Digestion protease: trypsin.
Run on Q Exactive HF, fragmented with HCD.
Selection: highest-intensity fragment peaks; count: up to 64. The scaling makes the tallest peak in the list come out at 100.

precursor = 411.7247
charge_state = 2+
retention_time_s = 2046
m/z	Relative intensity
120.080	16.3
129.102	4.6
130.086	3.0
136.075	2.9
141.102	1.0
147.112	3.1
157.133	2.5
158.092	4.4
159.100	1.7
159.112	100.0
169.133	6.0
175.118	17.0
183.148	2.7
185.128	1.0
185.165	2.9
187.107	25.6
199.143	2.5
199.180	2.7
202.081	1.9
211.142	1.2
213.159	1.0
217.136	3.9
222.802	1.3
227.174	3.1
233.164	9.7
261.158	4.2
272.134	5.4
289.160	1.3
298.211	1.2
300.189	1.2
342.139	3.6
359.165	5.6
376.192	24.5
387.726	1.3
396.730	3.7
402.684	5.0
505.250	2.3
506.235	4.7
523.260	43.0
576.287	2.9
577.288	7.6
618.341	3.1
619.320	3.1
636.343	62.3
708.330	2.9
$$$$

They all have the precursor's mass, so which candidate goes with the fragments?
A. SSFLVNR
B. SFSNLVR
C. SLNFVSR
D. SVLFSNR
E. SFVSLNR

D (SVLFSNR).

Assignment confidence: very high
Marked peaks:
120.08 imm F
158.09 y1-17
159.11 a2
175.12 y1
185.17 internal-VL-28
187.11 b2
202.08 internal-SN
213.16 internal-VL
233.16 internal-LF-28
261.16 internal-LF
272.13 y2-17
289.16 y2
300.19 b3
359.17 y3-17
376.19 y3
505.25 y4-18
506.24 y4-17
523.26 y4
619.32 y5-17
636.34 y5